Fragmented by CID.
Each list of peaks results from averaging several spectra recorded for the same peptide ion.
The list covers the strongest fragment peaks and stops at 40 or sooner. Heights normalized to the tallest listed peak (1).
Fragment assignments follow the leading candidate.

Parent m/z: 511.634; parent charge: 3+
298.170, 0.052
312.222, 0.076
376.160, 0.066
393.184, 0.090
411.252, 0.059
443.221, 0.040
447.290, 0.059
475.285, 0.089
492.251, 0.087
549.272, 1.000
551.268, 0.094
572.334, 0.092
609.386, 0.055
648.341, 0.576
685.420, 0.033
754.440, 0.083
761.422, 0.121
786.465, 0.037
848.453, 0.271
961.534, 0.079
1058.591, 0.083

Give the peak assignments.
- 393.184: y3 +SMR
- 492.251: y4 +V
- 549.272: y5 +G
- 648.341: y6 +V
- 761.422: y7 +L
- 848.453: y8 +S
- 961.534: y9 +L
- 1058.591: y10 +P
- 312.222: b3 +LVV
- 475.285: b4 +Y
- 572.334: b5 +P
- 685.420: b6 +L
- 376.160: y3-NH3
- 754.440: b7-H2O
- 447.290: a4
- 298.170: int PLS
- 411.252: int PLSL

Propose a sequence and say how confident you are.
LVVYPLSLVGVSMR [99%]

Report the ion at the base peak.
Peak m/z 549.272 -> y5: the last 5 residues (GVSMR), charge 1+.